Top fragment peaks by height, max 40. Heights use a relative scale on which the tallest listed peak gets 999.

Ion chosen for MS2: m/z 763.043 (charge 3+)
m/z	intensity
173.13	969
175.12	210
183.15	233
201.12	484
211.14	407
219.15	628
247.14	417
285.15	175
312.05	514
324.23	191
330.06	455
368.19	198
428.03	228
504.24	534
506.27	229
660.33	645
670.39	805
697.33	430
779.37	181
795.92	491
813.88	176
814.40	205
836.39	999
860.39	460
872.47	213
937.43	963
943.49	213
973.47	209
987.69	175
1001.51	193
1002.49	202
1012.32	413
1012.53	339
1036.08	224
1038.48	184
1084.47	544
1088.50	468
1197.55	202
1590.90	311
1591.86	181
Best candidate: FVEQGVPSVFLM(ox)TGFQNGGEK (highly likely)
Mods: oxidation on M12 | Chemical formula: C103H155N25O32S | Theoretical neutral mass: 2286.0991 Da | From protein: Aminopeptidase (CCNA_02933, A0A0H3CBT6) | Residues: 482-502 | Protein's organism: Caulobacter vibrioides | Residues the ladder does not order: F1-V2, E3-Q4, G5-V6, P7-V9, F15-K21
Fragment ions: 219.15 is a2, 247.14 is b2, 285.15 is int(QGV), 504.24 is b4, 660.33 is b6, 779.37 is y7, 814.40 is y15^2, 836.39 is y8, 937.43 is y9, 943.49 is b9, 1084.47 is y10, 1197.55 is y11

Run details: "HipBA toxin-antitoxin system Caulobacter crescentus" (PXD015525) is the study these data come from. Sampled organism(s): Caulobacter vibrioides NA1000. The digesting enzyme was trypsin. Fragmentation: HCD; instrument: Q Exactive.